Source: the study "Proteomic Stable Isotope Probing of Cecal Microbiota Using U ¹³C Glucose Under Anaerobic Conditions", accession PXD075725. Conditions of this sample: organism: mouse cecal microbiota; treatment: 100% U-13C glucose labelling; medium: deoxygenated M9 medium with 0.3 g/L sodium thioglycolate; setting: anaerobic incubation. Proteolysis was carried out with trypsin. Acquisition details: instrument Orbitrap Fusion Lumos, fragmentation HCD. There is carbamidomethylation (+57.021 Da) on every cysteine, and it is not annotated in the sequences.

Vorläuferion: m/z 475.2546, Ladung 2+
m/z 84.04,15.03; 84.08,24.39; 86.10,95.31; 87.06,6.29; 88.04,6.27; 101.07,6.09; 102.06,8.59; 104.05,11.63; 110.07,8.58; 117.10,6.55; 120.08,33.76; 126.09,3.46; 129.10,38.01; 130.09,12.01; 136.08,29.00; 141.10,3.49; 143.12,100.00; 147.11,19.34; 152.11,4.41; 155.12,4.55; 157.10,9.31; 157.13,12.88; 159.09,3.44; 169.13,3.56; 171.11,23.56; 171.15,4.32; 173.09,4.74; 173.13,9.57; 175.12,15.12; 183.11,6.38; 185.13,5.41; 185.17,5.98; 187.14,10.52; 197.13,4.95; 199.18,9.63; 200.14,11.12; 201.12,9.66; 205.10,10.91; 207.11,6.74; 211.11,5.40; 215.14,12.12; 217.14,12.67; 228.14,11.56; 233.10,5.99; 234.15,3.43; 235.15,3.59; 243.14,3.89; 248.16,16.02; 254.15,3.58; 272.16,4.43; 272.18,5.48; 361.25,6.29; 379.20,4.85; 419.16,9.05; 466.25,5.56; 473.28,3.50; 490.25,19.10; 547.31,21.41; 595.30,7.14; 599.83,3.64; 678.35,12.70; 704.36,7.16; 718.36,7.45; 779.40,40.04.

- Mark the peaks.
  {"84.08": "K-NH3 immonium", "86.10": "L/I immonium", "88.04": "D immonium", "104.05": "M immonium", "129.10": "y1-H2O+", "130.09": "y1-NH3+", "143.12": "a2+", "147.11": "y1+", "171.11": "b2+", "173.13": "internal VT-CO", "183.11": "internal VT-H2O", "187.14": "internal IT-CO", "197.13": "internal IT-H2O", "201.12": "internal VT", "205.10": "internal TM-CO", "215.14": "internal IT", "233.10": "internal TM", "248.16": "y2+", "254.15": "b3-H2O+", "272.16": "b3+", "361.25": "y3+", "419.16": "internal TMAD", "466.25": "prec-H2O++", "547.31": "y5+", "678.35": "y6+", "779.40": "y7+"}

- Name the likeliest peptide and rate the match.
  AVTMADITK - near certain

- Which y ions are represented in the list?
  y1, y2, y3, y5, y6 and y7.

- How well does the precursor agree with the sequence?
  Error -0.4 ppm vs. calculated m/z 475.2548.

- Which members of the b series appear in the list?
  b2 and b3.